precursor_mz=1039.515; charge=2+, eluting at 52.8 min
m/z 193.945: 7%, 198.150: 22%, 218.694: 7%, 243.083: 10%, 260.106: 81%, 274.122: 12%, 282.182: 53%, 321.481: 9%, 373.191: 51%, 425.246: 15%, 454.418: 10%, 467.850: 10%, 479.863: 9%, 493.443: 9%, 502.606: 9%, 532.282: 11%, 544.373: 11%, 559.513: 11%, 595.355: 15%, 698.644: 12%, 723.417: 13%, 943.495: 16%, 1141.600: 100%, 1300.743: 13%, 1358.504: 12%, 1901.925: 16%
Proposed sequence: VC[Carbamidomethyl]LISC[Carbamidomethyl]GFPTGYGAAVNSAK[Label:13C(6)] (confidence 0.90)
Calculated mass: 2077.0068 Da
Explained intensity: 55%
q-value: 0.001
From protein: Alcohol dehydrogenase 6A (class V) (Adh6a, E9Q5Z6)
Protein positions: 170-189
Species: Mus musculus
Neutral mass: 2077.015 Da
Order taken from the database: V1-C2, I4-F8, P9-T10, G11-Y12, G13-A14, A15-V16, N17-K20
Assignments:
* 260.106 = b2
* 274.122 = internal-C[Carbamidomethyl]L
* 373.191 = b3
* 425.246 = y4
* 595.355 = y6
* 723.417 = y8
* 943.495 = y10
* 1141.600 = y12

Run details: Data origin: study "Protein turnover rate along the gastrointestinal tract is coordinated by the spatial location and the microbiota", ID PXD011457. Biological source: Mus musculus. The digestion used trypsin. Ions fragmented via HCD.